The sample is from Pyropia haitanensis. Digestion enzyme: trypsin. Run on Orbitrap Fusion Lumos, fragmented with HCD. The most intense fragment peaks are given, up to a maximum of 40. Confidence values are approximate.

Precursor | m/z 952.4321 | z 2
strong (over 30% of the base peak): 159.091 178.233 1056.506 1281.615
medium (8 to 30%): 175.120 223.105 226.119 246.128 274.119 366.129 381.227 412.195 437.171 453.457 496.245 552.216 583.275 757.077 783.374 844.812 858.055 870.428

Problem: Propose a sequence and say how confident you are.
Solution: WSYDAPQWSSLSDAYK (confident)

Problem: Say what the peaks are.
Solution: y(11)+ (1281.615) | immonium W (159.091) | y(9)+ (1056.506) | y(5)+ (583.275) | b(2)+ (274.119) | y(7)+ (783.374) | y(8)+ (870.428) | int(PQ) (226.119) | y(4)+ (496.245) | int(SYD) (366.129) | int(SYDA) (437.171) | b(4)+ (552.216) | a(2)+ (246.128)

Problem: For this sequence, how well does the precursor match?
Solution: The computed m/z is 952.4285; the error is therefore +3.8 ppm.